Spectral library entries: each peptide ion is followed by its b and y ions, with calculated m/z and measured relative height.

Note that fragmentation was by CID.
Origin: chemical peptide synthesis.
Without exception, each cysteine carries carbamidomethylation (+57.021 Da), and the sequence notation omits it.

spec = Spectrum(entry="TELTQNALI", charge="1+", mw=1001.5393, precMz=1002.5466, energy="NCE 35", peakList=[(316.223, 1, "y3"), (344.182, 3, "b3"), (430.266, 1, "y4"), (445.229, 2, "b4"), (558.325, 5, "y5"), (573.288, 8, "b5"), (659.372, 8, "y6"), (687.331, 9, "b6"), (758.368, 51, "b7"), (772.456, 11, "y7"), (871.452, 100, "b8"), (901.499, 1, "y8")])

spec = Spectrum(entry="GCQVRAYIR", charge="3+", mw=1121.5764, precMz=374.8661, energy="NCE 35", peakList=[(144.605, 1, "y2++"), (175.119, 1, "y1"), (218.059, 10, "b2"), (226.137, 1, "y3++"), (261.655, 1, "y4++"), (288.203, 2, "y2"), (301.147, 5, "b5++"), (336.666, 1, "b6++"), (339.706, 13, "y5++"), (346.118, 2, "b3"), (418.198, 1, "b7++"), (445.186, 4, "b4"), (451.266, 2, "y3"), (453.269, 100, "y7++"), (474.740, 1, "b8++"), (522.303, 4, "y4"), (533.285, 1, "y8++"), (601.287, 1, "b5"), (672.325, 1, "b6"), (678.405, 1, "y5"), (777.473, 1, "y6"), (835.388, 1, "b7")])

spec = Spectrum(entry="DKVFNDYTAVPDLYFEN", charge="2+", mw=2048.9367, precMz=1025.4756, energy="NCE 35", peakList=[(343.198, 1, "b3"), (409.172, 1, "y3"), (490.266, 1, "b4"), (572.235, 2, "y4"), (604.309, 1, "b5"), (683.320, 1, "b12++"), (685.319, 1, "y5"), (719.336, 1, "b6"), (739.862, 1, "b13++"), (800.346, 1, "y6"), (821.393, 1, "b14++"), (882.399, 3, "b7"), (894.928, 2, "b15++"), (897.399, 100, "y7"), (959.449, 6, "b16++"), (967.962, 2, "y16++"), (983.447, 3, "b8"), (996.467, 18, "y8"), (1054.484, 12, "b9"), (1067.504, 3, "y9"), (1153.552, 94, "b10"), (1168.552, 3, "y10"), (1250.605, 1, "b11"), (1331.615, 1, "y11"), (1365.632, 1, "b12"), (1446.642, 1, "y12"), (1478.716, 4, "b13"), (1560.685, 1, "y13"), (1641.780, 4, "b14"), (1707.754, 1, "y14"), (1788.848, 1, "b15"), (1806.822, 1, "y15")])